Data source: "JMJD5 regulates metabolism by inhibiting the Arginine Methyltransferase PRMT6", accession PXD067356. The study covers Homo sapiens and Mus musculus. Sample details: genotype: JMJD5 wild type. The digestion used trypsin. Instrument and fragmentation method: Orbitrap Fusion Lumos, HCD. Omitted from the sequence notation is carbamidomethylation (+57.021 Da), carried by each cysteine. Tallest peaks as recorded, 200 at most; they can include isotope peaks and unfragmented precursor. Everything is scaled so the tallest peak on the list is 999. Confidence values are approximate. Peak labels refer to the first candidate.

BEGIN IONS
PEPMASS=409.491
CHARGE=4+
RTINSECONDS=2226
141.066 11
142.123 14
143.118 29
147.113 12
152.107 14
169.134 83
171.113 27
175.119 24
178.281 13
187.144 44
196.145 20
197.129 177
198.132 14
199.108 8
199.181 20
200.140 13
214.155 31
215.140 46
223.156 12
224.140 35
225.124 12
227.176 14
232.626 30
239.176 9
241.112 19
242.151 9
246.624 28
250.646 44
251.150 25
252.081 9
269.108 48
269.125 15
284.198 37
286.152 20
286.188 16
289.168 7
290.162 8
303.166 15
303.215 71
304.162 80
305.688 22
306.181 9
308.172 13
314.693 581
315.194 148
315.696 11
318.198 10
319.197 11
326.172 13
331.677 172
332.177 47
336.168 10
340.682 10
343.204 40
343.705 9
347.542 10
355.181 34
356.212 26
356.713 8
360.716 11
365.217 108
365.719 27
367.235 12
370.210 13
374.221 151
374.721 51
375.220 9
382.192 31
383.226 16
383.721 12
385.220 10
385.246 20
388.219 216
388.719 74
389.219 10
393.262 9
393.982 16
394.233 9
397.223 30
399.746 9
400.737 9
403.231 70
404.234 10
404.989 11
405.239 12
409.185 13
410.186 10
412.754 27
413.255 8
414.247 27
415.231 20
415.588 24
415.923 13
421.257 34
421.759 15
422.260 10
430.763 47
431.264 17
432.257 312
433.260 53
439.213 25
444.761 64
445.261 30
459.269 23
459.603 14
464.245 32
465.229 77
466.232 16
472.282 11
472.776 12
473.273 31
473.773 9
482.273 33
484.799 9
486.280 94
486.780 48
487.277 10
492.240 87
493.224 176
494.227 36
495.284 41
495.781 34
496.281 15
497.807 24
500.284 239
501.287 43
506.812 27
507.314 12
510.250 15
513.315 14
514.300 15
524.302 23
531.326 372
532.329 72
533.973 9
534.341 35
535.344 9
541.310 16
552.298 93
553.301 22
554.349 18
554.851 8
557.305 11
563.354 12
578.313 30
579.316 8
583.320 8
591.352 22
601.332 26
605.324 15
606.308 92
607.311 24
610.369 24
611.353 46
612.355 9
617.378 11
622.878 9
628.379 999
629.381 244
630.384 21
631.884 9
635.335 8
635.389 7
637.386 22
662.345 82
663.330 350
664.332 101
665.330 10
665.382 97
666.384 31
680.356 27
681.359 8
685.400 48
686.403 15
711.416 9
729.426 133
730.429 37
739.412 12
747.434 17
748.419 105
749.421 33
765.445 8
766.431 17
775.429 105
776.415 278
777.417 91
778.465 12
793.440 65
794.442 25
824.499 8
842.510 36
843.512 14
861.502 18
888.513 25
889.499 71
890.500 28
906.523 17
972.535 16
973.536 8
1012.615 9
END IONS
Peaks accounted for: 147.11 (y1); 303.22 (y2); 432.26 (y3); 531.33 (y4); 628.38 (y5); 314.69 (y5++); 729.43 (y6); 365.22 (y6++); 842.51 (y7); 1012.62 (y9); 506.81 (y9++); 563.35 (y10++); 631.88 (y11++); 242.15 (b2); 510.25 (b4); 680.36 (b6); 340.68 (b6++); 793.44 (b7); 397.22 (b7++); 906.52 (b8); 286.19 (y2-NH3); 414.25 (y3-H2O); 415.23 (y3-NH3); 513.32 (y4-H2O); 514.30 (y4-NH3); 610.37 (y5-H2O); 611.35 (y5-NH3); 305.69 (y5-H2O++); 306.18 (y5-NH3++); 711.42 (y6-H2O); 356.21 (y6-H2O++); 824.50 (y7-H2O); 412.75 (y7-H2O++); 497.81 (y9-H2O++); 554.35 (y10-H2O++); 622.88 (y11-H2O++); 224.14 (b2-H2O); 225.12 (b2-NH3); 355.18 (b3-H2O); 492.24 (b4-H2O); 493.22 (b4-NH3); 246.62 (b4-H2O++); 605.32 (b5-H2O); 606.31 (b5-NH3); 303.17 (b5-H2O++); 662.35 (b6-H2O); 663.33 (b6-NH3); 331.68 (b6-H2O++); 775.43 (b7-H2O); 776.42 (b7-NH3); 388.22 (b7-H2O++); 888.51 (b8-H2O); 889.50 (b8-NH3); 444.76 (b8-H2O++); 495.28 (b9-H2O++); 214.16 (a2); 765.45 (a7); 404.99 (precursor-H2O++++); 405.24 (precursor-NH3++++); 143.12 (internal-LG-CO); 169.13 (internal-PV-CO); 171.11 (internal-LG); 187.14 (internal-LT-CO); 197.13 (internal-PV); 199.11 (internal-TP); 199.18 (internal-LL-CO); 215.14 (internal-LT); 223.16 (internal-HL-CO); 227.18 (internal-LL); 241.11 (internal-MH-CO); 251.15 (internal-HL); 269.11 (internal-MH); 284.20 (internal-LGL); 286.15 (internal-ER); 308.17 (internal-HLG); 326.17 (internal-PVE); 382.19 (internal-LMH); 385.22 (internal-VER); 385.25 (internal-GLLT); 421.26 (internal-HLGL); 439.21 (internal-MHLG); 482.27 (internal-PVER); 198.13 (internal-PV isotope); 315.19 (y5++ isotope); 315.70 (y5++ 2nd isotope); 332.18 (b6-H2O++ isotope); 356.71 (y6-H2O++ isotope); 365.72 (y6++ isotope); 388.72 (b7-H2O++ isotope); 389.22 (b7-H2O++ 2nd isotope); 413.26 (y7-H2O++ isotope); 422.26 (internal-HLGL isotope); 433.26 (y3 isotope); 445.26 (b8-H2O++ isotope); 494.23 (b4-NH3 isotope); 507.31 (y9++ isotope); 532.33 (y4 isotope); 554.85 (y10-H2O++ isotope); 607.31 (b5-NH3 isotope); 612.36 (y5-NH3 isotope); 629.38 (y5 isotope); 630.38 (y5 2nd isotope); 664.33 (b6-NH3 isotope); 665.33 (b6-NH3 2nd isotope); 681.36 (b6 isotope); 730.43 (y6 isotope); 777.42 (b7-NH3 isotope); 794.44 (b7 isotope); 843.51 (y7 isotope); 890.50 (b8-NH3 isotope)
Proposed sequence: QLMHLGLLTPVERK (0.99)
Elemental formula: C73H127N21O19S | Calculated monoisotopic mass: 1633.9338 Da | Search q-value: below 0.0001 | From protein: DENN domain-containing protein 4C (DENND4C, Q5VZ89) | Protein positions: 288-301 | Measured neutral mass: 1633.935 Da | Order not fixed by the main ion series: Q1-L2